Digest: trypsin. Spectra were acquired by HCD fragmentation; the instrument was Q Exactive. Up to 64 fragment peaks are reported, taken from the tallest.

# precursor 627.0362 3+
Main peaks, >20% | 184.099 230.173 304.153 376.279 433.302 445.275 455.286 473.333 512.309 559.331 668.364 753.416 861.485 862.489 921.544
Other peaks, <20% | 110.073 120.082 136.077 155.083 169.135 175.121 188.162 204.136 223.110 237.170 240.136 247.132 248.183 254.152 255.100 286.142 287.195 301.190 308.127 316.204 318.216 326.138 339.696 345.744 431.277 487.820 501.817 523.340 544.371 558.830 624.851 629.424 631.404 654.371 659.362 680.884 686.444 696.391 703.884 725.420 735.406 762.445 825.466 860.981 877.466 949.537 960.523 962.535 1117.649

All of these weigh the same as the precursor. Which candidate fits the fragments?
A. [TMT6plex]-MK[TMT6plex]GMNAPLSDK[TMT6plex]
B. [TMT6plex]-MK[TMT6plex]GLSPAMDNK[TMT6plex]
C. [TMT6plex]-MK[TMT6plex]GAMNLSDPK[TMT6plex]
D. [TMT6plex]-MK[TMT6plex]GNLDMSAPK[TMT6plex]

Answer: D
Count of matched b and y ions: 1 for A, 1 for B, 4 for C and 15 for D.

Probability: 99%
Fragment ions: 559.33 is b6++, 230.17 is cleaved tag, 473.33 is y2, 376.28 is y1, 668.36 is b8++, 445.28 is b4++, 762.45 is y5, 624.85 is b7++, 631.40 is y4, 544.37 is y3, 237.17 is y2++, 703.88 is b9++, 316.20 is y4++, 1117.65 is b6, 877.47 is y6, 659.36 is b8-H2O++, 501.82 is b5++